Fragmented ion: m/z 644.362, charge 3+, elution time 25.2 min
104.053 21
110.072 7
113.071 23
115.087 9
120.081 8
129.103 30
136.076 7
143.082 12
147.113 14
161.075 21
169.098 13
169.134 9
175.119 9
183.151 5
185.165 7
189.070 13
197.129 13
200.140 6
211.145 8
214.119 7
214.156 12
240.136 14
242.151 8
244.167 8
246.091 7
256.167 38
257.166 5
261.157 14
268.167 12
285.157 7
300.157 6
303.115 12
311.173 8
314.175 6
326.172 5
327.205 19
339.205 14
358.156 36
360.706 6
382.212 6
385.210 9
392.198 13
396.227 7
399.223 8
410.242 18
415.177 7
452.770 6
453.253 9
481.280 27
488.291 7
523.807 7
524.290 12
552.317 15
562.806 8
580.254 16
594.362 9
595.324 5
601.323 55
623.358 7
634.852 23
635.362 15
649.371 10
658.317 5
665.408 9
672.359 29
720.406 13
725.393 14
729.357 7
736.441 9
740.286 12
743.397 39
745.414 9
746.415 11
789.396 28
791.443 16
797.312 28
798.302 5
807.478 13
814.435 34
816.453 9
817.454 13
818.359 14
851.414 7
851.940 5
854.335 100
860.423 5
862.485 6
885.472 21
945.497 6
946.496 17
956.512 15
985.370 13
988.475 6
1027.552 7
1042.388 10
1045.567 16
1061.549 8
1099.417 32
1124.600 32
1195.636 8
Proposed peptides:
  AAIAPVAAAAPAAAAAAPVEEK	near certain
Molecular formula: C86H143N23O27
Monoisotopic mass: 1930.0524 Da
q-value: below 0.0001
From protein: Large ribosomal subunit protein P1 (P1, Q6M0L2)
Position in protein: 57-78
Protein's organism: Methanococcus maripaludis
Precursor neutral mass: 1930.064 Da
Peak annotations: 115.087 = a2; 129.103 = y1-H2O; 143.082 = b2; 147.113 = y1; 214.119 = int AAA; 240.136 = int AAP; 242.151 = int VAA; 256.167 = b3; 268.167 = int APV; 285.157 = int AAAA; 311.173 = int AAAP; 326.172 = int PVE; 327.205 = b4; 339.205 = int APVA; 382.212 = int PAAAA; 410.242 = int PVAAA; 481.280 = int PVAAAA; 562.806 = y12++; 594.362 = b7; 601.323 = y5; 665.408 = b8; 672.359 = y6; 725.393 = y7-H2O; 736.441 = b9; 743.397 = y7; 745.414 = y17-H2O++; 807.478 = b10; 814.435 = y8; 885.472 = y9; 956.512 = y10; 1027.552 = y11; 1124.600 = y12; 1195.636 = y13

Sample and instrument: Species listed for the study: Nitratidesulfovibrio vulgaris str. Hildenborough and Methanococcus maripaludis S2. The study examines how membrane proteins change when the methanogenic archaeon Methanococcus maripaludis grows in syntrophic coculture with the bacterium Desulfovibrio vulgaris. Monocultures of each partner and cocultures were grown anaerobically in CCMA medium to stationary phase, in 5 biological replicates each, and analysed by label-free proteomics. Protease for the digest: trypsin. The spectra come from Orbitrap Exploris 480, and fragmentation was by HCD.